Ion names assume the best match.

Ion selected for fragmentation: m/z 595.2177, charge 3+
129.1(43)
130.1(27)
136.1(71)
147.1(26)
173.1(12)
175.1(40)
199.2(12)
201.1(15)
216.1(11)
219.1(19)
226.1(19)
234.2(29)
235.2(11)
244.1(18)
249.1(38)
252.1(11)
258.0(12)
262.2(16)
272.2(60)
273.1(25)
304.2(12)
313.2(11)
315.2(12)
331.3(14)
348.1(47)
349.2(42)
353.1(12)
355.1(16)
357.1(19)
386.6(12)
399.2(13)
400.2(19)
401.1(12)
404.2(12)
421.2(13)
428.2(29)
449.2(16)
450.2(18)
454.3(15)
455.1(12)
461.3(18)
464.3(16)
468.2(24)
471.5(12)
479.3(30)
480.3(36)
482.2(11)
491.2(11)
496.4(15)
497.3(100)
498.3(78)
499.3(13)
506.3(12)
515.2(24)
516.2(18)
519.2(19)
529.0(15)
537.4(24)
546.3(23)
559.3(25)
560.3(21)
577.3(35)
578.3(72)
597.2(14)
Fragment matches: none
Candidate sequences: not identified
Observed mass: 1782.631 Da

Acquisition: Sample from Mus musculus. MS used: Orbitrap Fusion Lumos. Low-resolution MS/MS; allow 0.5 m/z on fragment masses.